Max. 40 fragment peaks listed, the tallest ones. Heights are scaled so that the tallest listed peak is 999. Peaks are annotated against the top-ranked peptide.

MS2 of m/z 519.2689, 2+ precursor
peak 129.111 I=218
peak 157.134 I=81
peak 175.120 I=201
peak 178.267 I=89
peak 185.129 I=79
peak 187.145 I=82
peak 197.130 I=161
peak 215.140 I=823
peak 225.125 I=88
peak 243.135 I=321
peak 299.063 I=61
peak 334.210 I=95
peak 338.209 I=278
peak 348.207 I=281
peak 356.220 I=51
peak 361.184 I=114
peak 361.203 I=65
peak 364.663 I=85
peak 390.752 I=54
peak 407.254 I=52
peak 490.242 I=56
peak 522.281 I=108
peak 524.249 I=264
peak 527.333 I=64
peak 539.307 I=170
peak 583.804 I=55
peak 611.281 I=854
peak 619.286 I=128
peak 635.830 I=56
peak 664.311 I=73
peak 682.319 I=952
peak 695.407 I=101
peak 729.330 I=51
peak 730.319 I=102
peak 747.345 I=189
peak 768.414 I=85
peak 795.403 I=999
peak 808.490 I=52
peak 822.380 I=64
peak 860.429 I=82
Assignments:
175.120,y1 +R
361.184,y3 +GE
524.249,y4 +Y
611.281,y5 +S
682.319,y6 +A
795.403,y7 +L
243.135,b2 +EI
356.220,b3 +L
664.311,y6-18
225.125,b2-18
338.209,b3-18
215.140,a2
157.134,internal LA-28
185.129,internal LA
Likeliest peptide: EILASYGER (near certain)
PTMs: none
Chemical formula: C45H72N12O16
Calculated mass: 1036.5189 Da
Error: +4.2 ppm
Source protein: Glycosyltransferase protein (pssF, Q2K5A0)
Organism: Rhizobium etli
Measured neutral mass: 1036.523 Da
Residues the ladder does not order: E1-I2, G7-E8

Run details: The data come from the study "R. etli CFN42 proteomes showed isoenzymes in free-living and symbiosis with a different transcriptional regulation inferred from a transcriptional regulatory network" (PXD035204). Sample from Rhizobium etli CFN 42. Experimental condition: strain: CFN42; material: bacteroids from root nodules; setting: symbiosis with Phaseolus vulgaris; time: 18 days post-inoculation. The digestion used trypsin. Instrument: LTQ, HCD.